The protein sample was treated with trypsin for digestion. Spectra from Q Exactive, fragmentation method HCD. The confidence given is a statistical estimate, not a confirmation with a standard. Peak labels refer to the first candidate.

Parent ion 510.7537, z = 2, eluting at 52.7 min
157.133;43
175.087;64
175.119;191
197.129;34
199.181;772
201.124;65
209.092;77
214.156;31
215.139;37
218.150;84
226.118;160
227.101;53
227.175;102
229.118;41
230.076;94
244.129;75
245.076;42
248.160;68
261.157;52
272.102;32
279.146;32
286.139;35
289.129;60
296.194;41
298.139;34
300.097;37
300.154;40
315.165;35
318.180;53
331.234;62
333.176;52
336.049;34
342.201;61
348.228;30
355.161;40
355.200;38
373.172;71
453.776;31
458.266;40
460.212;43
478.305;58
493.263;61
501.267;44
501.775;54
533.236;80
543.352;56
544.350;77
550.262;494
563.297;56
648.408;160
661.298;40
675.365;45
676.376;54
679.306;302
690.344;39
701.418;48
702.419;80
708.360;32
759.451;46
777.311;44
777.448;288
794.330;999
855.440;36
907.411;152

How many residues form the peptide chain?
8 residues.

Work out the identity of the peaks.
175.119 (y1), 199.181 (a2), 201.124 (int ID-CO), 209.092 (int EP-H2O), 227.101 (int EP), 227.175 (b2), 229.118 (int ID), 245.076 (int DE), 342.201 (b3), 533.236 (y4-NH3), 550.262 (y4), 661.298 (y5-H2O), 679.306 (y5), 777.311 (y6-NH3), 794.330 (y6), 907.411 (y7)

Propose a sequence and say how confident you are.
LIDEPYDR
Estimated probability: 99%
Could also be: none

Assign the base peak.
Peak m/z 794.330 -> y6: the last 6 residues (DEPYDR), charge 1+.

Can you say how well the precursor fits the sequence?
With a calculated m/z of 510.7535, the error comes to +0.5 ppm.